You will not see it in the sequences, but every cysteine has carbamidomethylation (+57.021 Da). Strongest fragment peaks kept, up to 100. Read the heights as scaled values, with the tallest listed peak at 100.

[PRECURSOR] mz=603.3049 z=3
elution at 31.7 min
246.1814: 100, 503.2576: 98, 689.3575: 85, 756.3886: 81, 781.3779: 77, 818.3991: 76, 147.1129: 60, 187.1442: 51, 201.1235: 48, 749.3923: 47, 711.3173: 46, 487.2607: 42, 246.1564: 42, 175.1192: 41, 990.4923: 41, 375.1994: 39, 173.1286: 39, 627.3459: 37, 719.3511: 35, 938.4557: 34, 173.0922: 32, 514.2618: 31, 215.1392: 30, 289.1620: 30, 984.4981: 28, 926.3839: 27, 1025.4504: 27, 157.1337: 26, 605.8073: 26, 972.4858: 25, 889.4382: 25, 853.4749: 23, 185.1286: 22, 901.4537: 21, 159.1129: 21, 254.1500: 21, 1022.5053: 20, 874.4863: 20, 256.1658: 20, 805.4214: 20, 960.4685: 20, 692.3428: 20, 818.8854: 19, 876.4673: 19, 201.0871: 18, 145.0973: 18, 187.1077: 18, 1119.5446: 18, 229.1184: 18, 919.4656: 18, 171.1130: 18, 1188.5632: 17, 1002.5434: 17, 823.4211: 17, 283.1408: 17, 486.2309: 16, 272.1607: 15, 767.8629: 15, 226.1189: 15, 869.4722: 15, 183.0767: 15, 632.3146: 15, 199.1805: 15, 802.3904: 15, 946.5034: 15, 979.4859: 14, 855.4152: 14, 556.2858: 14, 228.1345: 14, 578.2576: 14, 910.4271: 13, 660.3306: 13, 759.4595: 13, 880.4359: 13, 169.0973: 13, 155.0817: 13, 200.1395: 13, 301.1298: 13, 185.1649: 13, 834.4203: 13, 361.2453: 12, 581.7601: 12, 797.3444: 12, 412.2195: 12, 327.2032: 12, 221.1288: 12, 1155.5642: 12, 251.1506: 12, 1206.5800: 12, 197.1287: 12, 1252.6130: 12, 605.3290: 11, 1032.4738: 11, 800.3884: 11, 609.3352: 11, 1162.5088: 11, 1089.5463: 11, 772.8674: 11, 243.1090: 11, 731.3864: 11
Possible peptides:
#1 VGVYHYVTAESVQEAR | confident, 99%
Bonds covered: 11 of 15
Labelled peaks:
y1	175.12
y2	246.16
y3	375.20
y4	503.26
y6	689.36
y7	818.40
y8	889.44
y10	1089.55
y11	1252.61
b3	256.17
b5	556.29
b6	719.35
b8	919.47
b10	1119.54
b11	1206.58
y4-NH3	486.23
y7-H2O	800.39
y13-H2O²⁺	767.86
b8-H2O	901.45
b9-H2O	972.49
b11-H2O	1188.56
b14-H2O²⁺	772.87
Another precursor seems to contribute: GITISTAHVEYETDNR/3 at m/z 602.63, with b2 171.11, b3 272.16, y2 289.16, y6 797.34, y7 926.38, y8 1025.45, y9 1162.51

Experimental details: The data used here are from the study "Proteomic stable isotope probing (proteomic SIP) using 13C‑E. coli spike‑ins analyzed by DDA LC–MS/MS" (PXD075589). Recorded for this sample: organism: mouse gut microbiome with Escherichia coli spike-in; material: feces peptides spiked with E. coli peptides; treatment: 13C-labeled E. coli peptide spike-in; dose: 2 atom% 13C. The proteins were cleaved with trypsin. Mass spectrometer: Orbitrap Fusion. Fragmentation method: HCD.